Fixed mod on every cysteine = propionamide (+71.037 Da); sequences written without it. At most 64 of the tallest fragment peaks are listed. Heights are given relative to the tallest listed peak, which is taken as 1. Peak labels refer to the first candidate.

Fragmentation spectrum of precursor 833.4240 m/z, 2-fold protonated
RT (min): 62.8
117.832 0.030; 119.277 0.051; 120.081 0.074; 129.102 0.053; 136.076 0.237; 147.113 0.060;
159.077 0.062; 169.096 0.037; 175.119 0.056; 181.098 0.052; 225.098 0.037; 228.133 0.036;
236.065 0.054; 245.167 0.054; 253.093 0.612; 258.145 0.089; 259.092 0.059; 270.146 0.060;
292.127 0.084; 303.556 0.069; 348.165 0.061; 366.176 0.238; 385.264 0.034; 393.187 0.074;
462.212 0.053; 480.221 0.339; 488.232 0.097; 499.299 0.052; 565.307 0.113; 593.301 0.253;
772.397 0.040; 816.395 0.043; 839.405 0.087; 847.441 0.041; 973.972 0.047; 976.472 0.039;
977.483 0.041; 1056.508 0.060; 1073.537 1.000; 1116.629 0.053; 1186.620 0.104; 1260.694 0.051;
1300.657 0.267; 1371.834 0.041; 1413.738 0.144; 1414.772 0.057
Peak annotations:
imm F: 120.08
y1: 175.12
a2: 225.10
internal-IN: 228.13
b2: 253.09
internal-GFS: 292.13
b3-18: 348.17
b3: 366.18
b4-18: 462.21
b4: 480.22
y4: 499.30
a5: 565.31
b5: 593.30
y7: 772.40
y9: 976.47
y9 isotope: 977.48
y10-17: 1056.51
y10: 1073.54
y11: 1186.62
y12: 1300.66
y13: 1413.74
Candidates, best first:
1. DHINLPGFSGENPLR - almost certain
Modifications: none | Formula: C73H112N22O23 | Monoisotopic mass: 1664.8271 Da | Precursor mass error: +3.8 ppm | Explained intensity: 70% | Cleavages seen: 8 of 14 | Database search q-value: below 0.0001

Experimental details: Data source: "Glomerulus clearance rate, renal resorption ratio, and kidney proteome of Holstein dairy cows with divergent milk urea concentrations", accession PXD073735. The material is from Bos taurus. Digestion enzyme: trypsin. Instrument: Q Exactive HF.